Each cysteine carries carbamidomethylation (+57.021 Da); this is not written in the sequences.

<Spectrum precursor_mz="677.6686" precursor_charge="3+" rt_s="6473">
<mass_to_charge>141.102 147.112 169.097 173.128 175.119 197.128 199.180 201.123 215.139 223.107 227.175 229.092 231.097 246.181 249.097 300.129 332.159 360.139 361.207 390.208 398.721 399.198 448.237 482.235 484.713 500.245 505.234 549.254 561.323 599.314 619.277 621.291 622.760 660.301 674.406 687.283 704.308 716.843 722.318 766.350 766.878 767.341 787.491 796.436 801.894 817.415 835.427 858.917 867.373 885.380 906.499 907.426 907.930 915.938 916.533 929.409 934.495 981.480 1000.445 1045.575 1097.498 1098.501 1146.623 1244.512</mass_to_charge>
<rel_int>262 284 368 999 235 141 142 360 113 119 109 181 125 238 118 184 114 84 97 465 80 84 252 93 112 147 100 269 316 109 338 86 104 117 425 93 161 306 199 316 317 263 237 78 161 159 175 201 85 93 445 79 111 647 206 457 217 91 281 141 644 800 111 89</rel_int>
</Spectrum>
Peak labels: none made
Leading candidate: unidentified

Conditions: The sample material stems from Sparus aurata. Peptides were generated by digestion with trypsin. Instrument used: Q Exactive.